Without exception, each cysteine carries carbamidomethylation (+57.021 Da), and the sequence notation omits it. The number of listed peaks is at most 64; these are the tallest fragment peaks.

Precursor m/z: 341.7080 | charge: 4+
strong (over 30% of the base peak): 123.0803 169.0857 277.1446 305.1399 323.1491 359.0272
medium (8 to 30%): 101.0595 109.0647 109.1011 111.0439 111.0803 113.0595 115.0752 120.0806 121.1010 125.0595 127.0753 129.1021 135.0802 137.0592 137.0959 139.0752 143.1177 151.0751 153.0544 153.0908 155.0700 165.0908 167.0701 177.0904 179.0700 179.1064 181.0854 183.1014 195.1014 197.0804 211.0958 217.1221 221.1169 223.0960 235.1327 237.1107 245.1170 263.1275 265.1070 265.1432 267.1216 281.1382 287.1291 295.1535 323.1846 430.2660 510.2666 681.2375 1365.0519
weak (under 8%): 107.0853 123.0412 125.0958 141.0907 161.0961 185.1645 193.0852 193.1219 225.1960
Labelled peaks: 510.27 is y4, 129.10 is y1-H2O, 143.12 is a2, 120.08 is immonium F
ID: GIKPVFVIPHEK (0.60)
Neutral mass: 1362.803 Da

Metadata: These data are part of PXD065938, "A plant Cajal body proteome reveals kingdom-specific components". The sample under study is from Nicotiana benthamiana. Conditions of this sample: material: leaf nuclear fractions and isolated Cajal bodies; extract: fluorescence-activated sorted nuclei and particles, crosslink reversed; method: label-free, Orbitrap Exploris 480, top20 HCD; pooled peak list. Protease: trypsin. Multiply charged fragments may be listed at their singly charged m/z, since the data were charge-deconvoluted.